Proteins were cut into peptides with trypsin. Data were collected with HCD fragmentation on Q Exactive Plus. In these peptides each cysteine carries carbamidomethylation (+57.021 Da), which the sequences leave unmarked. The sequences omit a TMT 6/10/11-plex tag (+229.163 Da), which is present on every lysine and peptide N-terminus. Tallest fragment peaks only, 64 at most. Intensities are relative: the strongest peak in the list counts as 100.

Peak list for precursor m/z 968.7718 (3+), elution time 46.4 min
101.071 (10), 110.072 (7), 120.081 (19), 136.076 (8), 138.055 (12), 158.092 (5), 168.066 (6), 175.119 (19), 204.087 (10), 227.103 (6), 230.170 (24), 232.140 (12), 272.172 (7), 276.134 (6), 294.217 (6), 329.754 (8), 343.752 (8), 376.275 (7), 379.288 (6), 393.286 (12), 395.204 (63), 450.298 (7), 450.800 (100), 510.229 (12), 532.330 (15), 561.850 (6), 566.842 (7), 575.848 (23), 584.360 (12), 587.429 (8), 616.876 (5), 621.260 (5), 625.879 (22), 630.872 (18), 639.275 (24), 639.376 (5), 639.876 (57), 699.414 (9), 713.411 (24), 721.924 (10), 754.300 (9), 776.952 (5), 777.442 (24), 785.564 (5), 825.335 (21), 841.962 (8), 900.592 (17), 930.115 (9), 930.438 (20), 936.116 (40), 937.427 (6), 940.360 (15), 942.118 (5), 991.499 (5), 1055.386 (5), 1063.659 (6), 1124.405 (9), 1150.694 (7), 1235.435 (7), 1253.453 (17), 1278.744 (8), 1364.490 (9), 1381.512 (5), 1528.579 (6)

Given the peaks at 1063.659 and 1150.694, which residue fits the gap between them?
Between the peaks lies a gap of 87.035, matching serine (S), for which the residue mass is 87.032.

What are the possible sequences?
* KVVDYSQFQES(+79.97)DDADEDYGR, 0.99

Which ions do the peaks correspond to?
101.07 imm. Q, 120.08 imm. F, 136.08 imm. Y, 158.09 y1-NH3, 175.12 y1, 230.17 whole tag, 232.14 y2, 276.13 QF internal, 294.22 b1^2+, 343.75 b2^2+, 393.29 b3^2+, 395.20 y3, 450.80 b4^2+, 510.23 y4, 532.33 b5^2+, 566.84 b6-H2O^2+, 575.85 b6^2+, 587.43 b1, 621.26 y5-H2O, 630.87 b7-H2O^2+, 639.28 y5, 639.88 b7^2+, 713.41 b8^2+, 754.30 y6, 777.44 b9^2+, 785.56 b3, 825.34 y7, 841.96 b10^2+, 900.59 b4, 936.12 precursor-H3PO4^3+, 940.36 y8, 991.50 b13-H3PO4^2+, 1055.39 y9, 1063.66 b5, 1124.41 y10-H3PO4, 1150.69 b6, 1253.45 y11-H3PO4, 1278.74 b7, 1381.51 y12-H3PO4, 1528.58 y13-H3PO4